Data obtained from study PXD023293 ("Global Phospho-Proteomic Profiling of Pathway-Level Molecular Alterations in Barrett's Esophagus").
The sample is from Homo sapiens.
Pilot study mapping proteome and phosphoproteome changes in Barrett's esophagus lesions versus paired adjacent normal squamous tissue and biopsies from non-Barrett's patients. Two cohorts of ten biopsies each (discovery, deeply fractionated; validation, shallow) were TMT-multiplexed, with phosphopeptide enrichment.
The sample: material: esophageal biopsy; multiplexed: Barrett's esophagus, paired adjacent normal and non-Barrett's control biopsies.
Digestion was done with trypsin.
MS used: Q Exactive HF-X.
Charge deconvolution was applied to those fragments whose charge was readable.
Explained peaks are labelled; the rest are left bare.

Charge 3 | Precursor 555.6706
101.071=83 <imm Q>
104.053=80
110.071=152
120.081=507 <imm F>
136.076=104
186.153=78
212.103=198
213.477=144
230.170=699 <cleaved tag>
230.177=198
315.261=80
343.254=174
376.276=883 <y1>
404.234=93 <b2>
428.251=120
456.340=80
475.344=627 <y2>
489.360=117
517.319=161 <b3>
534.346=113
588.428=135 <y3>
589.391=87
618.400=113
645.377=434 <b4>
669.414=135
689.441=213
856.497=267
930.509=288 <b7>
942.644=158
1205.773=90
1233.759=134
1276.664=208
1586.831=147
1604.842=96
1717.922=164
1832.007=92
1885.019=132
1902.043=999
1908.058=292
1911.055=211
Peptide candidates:
- (+229.16)-SSLQIGDFLVK(+229.16)	99%
Chemical formula: C71[13C]8H131N15[15N]2O21
Precursor error: -0.9 ppm
Bond coverage: 7 of 10
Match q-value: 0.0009
Source protein: Histidine--tRNA ligase, cytoplasmic (HARS1, P12081)
Protein's organism: Homo sapiens
Observed mass: 1663.990 Da
Peptide ends: one end was not made by the enzyme
Residues the ladder does not order: S1-S2, I5-D7